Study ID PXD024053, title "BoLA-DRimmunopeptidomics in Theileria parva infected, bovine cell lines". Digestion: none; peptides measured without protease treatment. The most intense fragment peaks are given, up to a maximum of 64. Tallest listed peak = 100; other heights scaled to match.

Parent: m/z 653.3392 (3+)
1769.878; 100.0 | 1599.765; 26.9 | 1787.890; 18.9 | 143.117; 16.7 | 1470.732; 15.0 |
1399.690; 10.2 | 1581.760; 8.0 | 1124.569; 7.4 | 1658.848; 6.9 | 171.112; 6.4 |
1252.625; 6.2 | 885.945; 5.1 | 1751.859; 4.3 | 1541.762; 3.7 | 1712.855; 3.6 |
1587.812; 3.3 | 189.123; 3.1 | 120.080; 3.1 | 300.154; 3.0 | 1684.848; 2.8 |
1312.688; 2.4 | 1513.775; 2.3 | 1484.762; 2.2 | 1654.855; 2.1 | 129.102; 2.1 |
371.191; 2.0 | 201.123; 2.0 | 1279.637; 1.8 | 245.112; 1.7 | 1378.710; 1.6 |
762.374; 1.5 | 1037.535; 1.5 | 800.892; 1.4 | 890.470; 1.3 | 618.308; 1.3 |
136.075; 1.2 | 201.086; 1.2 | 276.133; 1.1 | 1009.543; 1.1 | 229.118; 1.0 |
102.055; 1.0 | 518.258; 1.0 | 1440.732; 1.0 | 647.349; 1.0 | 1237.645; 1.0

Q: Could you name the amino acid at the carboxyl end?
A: Glycine, symbol G.

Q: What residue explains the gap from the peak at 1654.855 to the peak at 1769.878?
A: That is a gap of 115.023, so it matches aspartate (D) (residue mass 115.027).

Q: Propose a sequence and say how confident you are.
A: GLEAFQSFKDRVYLDIG
Posterior probability: 0.99

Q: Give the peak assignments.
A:
mz,ion
1769.88,b15
1787.89,y15
143.12,a2
1658.85,y14
171.11,b2
1751.86,b15-H2O
1541.76,b13
1587.81,y13
189.12,y2
120.08,immonium F
300.15,b3
1312.69,y11
1513.78,a13
1654.86,b14
371.19,b4
201.12,internal LD-CO
1279.64,b11
1378.71,b12
136.08,immonium Y
201.09,internal EA
276.13,internal FQ
229.12,internal LD
102.06,immonium E
518.26,b5
1440.73,y12

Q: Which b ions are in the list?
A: b2, b3, b4, b5, b11, b12, b13, b14 and b15.

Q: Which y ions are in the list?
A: y2, y11, y12, y13, y14 and y15.

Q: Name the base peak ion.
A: m/z 1769.878 is due to b15, that is, the first 15 residues (GLEAFQSFKDRVYLD), charge 1+.